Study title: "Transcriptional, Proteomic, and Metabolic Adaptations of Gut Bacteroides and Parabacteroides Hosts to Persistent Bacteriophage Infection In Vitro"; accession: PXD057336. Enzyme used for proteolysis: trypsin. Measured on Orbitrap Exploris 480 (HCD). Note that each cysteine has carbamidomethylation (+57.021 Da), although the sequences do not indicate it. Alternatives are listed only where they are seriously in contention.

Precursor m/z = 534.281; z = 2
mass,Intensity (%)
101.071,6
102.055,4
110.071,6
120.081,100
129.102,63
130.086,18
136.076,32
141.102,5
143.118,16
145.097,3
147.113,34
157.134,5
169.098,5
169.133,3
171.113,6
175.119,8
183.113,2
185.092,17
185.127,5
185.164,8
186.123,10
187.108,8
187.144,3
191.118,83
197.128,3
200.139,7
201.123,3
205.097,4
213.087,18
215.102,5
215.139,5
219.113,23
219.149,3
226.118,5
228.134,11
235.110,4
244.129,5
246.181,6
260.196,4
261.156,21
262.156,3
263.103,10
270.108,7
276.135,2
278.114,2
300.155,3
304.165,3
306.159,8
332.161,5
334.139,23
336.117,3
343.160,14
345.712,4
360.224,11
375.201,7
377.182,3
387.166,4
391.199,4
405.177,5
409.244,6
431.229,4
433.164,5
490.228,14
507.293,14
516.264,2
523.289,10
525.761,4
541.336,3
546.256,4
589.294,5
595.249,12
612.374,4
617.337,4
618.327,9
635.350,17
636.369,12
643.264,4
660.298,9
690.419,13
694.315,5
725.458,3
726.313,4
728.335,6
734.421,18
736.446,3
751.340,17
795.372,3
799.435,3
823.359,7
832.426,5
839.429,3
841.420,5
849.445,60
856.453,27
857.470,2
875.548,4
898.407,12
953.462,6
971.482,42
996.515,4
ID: AFDVQFVNK - high, 99%
Monoisotopic mass: 1066.5447 Da
Share of listed intensity explained: 54%
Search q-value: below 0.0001
Measured neutral mass: 1066.547 Da
Residues the ladder does not order: none
Interpreted peaks:
* 147.113 = y1
* 261.156 = y2
* 360.224 = y3
* 507.293 = y4
* 635.350 = y5
* 734.421 = y6
* 849.445 = y7
* 996.515 = y8
* 219.113 = b2
* 334.139 = b3
* 129.102 = y1-H2O
* 130.086 = y1-NH3
* 244.129 = y2-NH3
* 618.327 = y5-NH3
* 832.426 = y7-NH3
* 191.118 = a2
* 525.761 = precursor-NH3++
* 187.108 = int(DV-CO)
* 200.139 = int(VQ-CO)
* 215.102 = int(DV)
* 228.134 = int(VQ)
* 235.110 = int(FD-CO)
* 263.103 = int(FD)
* 276.135 = int(QF)
* 343.160 = int(DVQ)
* 490.228 = int(FDVQ)
* 101.071 = imm Q
* 120.081 = imm F
Further peaks fit a co-eluting peptide: GIFGVSSDMR (2+), giving b2 171.113, y1 175.119, y2 306.159, b4 375.201, y5 595.249, y6 694.315, y7 751.340, y8 898.407